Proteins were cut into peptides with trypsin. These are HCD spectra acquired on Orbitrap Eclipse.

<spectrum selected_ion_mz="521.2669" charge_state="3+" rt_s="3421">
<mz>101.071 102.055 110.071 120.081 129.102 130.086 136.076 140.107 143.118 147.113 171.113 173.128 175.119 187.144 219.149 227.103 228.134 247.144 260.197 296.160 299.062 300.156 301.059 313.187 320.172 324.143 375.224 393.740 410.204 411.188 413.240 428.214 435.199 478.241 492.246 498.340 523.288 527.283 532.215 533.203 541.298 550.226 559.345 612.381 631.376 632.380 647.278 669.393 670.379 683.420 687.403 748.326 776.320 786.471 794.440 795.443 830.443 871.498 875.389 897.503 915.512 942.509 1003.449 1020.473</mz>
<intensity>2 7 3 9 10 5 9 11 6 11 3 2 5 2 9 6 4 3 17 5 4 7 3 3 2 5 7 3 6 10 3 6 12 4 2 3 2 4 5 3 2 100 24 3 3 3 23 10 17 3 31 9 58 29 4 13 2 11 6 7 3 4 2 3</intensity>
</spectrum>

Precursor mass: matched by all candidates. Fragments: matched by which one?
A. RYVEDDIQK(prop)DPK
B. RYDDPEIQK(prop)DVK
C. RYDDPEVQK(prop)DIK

Choice C, RYDDPEVQK(prop)DIK. Ion types: b and y; matched: 2 for A, 10 for B and 16 for C.

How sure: very likely
Annotated peaks: 147.113 y1, 260.197 y2, 375.224 y3, 559.345 y4, 687.403 y5, 786.471 y6, 393.740 y6^2+, 915.512 y7, 320.172 b2, 435.199 b3, 550.226 b4, 647.278 b5, 324.143 b5^2+, 776.320 b6, 875.389 b7, 1003.449 b8, 129.102 y1-H2O, 130.086 y1-NH3, 669.393 y5-H2O, 670.379 y5-NH3, 897.503 y7-H2O, 532.215 b4-H2O, 533.203 b4-NH3, 748.326 a6, 227.103 internal-PE, 228.134 internal-VQ, 300.156 internal-K(prop)D, 313.187 internal-QK(prop), 413.240 internal-K(prop)DI, 428.214 internal-QK(prop)D, 527.283 internal-VQK(prop)D, 541.298 internal-EVQK(prop), 101.071 immonium Q, 102.055 immonium E, 136.076 immonium Y